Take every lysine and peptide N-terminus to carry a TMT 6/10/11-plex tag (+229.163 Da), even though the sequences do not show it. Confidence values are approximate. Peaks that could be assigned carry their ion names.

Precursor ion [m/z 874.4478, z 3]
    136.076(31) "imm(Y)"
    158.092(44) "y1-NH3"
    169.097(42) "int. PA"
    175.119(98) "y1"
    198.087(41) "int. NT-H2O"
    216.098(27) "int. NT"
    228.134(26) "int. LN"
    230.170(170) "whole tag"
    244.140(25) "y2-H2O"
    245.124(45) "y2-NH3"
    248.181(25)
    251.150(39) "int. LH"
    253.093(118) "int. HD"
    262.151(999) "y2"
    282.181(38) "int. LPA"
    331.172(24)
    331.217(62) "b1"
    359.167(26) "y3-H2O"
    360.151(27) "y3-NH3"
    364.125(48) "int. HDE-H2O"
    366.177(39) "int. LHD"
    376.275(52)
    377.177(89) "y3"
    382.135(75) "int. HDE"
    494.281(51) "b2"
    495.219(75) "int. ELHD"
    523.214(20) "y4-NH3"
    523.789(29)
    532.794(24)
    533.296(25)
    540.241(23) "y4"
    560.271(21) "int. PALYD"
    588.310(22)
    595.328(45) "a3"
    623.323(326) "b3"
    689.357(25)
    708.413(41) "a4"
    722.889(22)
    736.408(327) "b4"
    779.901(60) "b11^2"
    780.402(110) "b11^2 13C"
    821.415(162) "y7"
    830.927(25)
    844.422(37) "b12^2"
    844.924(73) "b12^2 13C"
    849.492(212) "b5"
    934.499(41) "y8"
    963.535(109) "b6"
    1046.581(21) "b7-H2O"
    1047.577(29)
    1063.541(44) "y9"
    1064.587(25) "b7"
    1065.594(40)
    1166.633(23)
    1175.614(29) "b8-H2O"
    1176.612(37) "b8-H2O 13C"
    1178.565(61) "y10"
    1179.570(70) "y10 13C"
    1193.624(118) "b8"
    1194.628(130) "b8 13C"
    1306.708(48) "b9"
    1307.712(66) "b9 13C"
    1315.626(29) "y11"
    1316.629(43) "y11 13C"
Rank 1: TYEILNTELHDELPALYDSR, secure, 99%
Mods: only the fixed ones; Theoretical neutral mass: 2620.3224 Da; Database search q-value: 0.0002; From protein: Amphiphysin (Amph, Q7KLE5); Organism: Drosophila melanogaster; Neutral mass: 2620.322 Da

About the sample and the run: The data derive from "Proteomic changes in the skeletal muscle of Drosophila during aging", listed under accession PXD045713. The sample material stems from Drosophila melanogaster. Experimental condition: run type: fraction series; strain: w1118; material: thorax (skeletal muscle), male; mixed conditions: age 1 week and 8 weeks; fraction: 11. Digest: trypsin. The mass spectrometer used was Orbitrap Fusion, with HCD as the fragmentation method.